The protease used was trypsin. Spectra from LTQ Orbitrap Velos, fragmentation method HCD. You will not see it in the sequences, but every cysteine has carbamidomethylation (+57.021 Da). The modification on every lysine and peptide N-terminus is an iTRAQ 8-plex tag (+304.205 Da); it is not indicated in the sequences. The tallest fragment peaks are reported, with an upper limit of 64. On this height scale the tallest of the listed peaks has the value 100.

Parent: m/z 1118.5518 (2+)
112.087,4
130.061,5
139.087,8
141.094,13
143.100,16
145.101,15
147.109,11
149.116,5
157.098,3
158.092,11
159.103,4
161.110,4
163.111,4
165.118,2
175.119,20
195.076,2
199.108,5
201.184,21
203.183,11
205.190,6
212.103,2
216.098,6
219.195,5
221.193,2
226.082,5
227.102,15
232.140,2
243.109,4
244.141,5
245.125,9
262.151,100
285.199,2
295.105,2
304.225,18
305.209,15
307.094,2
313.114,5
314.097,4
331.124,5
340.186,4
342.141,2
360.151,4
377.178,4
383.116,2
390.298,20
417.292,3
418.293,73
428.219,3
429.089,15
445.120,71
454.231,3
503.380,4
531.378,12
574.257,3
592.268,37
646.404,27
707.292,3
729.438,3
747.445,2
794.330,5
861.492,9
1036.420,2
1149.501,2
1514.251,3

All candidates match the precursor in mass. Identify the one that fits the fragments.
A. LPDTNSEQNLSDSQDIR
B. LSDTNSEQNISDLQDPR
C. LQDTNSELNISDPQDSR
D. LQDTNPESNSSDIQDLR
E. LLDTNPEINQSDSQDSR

E
The matched b and y ions number 2 for A, 2 for B, 4 for C, 2 for D and 13 for E.

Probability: 0.99
Labelled peaks: {"y1": 175.119, "y2": 262.151, "y3": 377.178, "y5": 592.268, "y6": 707.292, "y7": 794.330, "y9": 1036.420, "y10": 1149.501, "b1": 418.293, "b2": 531.378, "b3": 646.404, "b4": 747.445, "b5": 861.492, "y1-NH3": 158.092, "y2-H2O": 244.141, "y2-NH3": 245.125, "y3-NH3": 360.151, "y5-H2O": 574.257, "b4-H2O": 729.438, "a1": 390.298, "a2": 503.380, "internal PE-CO": 199.108, "internal NP": 212.103, "internal TN": 216.098, "internal PE": 227.102, "internal NQ": 243.109, "internal DTN-H2O": 313.114, "internal DTN": 331.124, "internal PEI": 340.186, "internal NPEI": 454.231, "imm. R-NH3": 112.087, "intact tag": 305.209}